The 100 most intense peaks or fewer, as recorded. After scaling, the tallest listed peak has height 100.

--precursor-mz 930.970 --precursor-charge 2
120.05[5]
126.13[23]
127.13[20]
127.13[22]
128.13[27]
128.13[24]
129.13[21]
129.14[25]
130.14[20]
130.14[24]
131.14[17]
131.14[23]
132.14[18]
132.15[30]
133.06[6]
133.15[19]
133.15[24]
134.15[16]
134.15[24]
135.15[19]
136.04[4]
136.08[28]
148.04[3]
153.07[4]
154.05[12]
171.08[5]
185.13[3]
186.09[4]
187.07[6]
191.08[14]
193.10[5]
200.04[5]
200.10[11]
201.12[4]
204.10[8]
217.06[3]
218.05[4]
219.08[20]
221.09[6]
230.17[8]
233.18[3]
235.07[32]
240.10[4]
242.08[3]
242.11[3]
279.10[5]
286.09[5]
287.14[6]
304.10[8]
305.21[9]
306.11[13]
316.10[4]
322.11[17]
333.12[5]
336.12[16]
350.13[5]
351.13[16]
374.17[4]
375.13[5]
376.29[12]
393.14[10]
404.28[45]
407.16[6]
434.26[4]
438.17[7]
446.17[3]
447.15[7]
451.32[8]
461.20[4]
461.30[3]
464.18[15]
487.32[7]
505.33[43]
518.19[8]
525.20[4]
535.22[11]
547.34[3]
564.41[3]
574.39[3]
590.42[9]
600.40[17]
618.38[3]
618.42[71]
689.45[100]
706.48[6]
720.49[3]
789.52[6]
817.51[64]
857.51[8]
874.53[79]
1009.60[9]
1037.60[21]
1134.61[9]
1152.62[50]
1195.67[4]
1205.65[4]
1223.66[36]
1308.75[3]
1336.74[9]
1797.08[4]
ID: [TMTpro]-VTIAQGYDALSSM[Oxidation]AN (confident)
Explained intensity: 89%; Backbone bonds with an ion: 13 of 14; Protein match: NAD(P) transhydrogenase, mitochondrial (NNT, Q13423); Organism: Homo sapiens; Peptide ends: one end was not made by the enzyme
Labelled peaks: 204.10 y_2 +AN | 351.13 y_3 +M[Oxidation] | 438.17 y_4 +S | 525.20 y_5 +S | 404.28 b_1 +[TMTpro]-V | 505.33 b_2 +T | 618.42 b_3 +I | 689.45 b_4 +A | 817.51 b_5 +Q | 874.53 b_6 +G | 1037.60 b_7 +Y | 1152.62 b_8 +D | 1223.66 b_9 +A | 1336.74 b_10 +L | 186.09 y_2-H2O | 187.07 y_2-NH3 | 287.14 y_3-CH4SO | 333.12 y_3-H2O | 374.17 y_4-CH4SO | 461.20 y_5-CH4SO | 487.32 b_2-H2O | 600.40 b_3-H2O | 857.51 b_6-NH3 | 1134.61 b_8-H2O | 1205.65 b_9-H2O | 376.29 a_1 | 590.42 a_3 | 789.52 a_5 | 1009.60 a_7 | 1195.67 a_9 | 1308.75 a_10 | 185.13 int(IA) | 191.08 int(M[Oxidation]A-CO) | 193.10 int(GY-CO) | 200.10 int(AQ) | 201.12 int(LS) | 217.06 int(SM[Oxidation]-H2O) | 219.08 int(M[Oxidation]A) | 221.09 int(GY) | 235.07 int(SM[Oxidation]) | 279.10 int(YD) | 304.10 int(SSM[Oxidation]-H2O) | 306.11 int(SM[Oxidation]A) | 322.11 int(SSM[Oxidation]) | 336.12 int(GYD) | 350.13 int(YDA) | 393.14 int(SSM[Oxidation]A) | 407.16 int(GYDA) | 464.18 int(QGYD) | 136.08 immonium Y | 305.21 cleaved tag | 126.13 reporter | 127.13 reporter | 127.13 reporter | 128.13 reporter | 128.13 reporter | 129.13 reporter | 129.14 reporter | 130.14 reporter | 130.14 reporter | 131.14 reporter | 131.14 reporter | 132.14 reporter | 132.15 reporter | 133.15 reporter | 133.15 reporter | 134.15 reporter | 134.15 reporter | 135.15 reporter

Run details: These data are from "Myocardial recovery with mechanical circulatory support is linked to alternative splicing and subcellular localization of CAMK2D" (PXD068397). Biological source: Homo sapiens. Digestion protease: trypsin. Acquired on Q Exactive HF-X. Where isotope peaks gave a fragment's charge, it was converted to its singly charged m/z.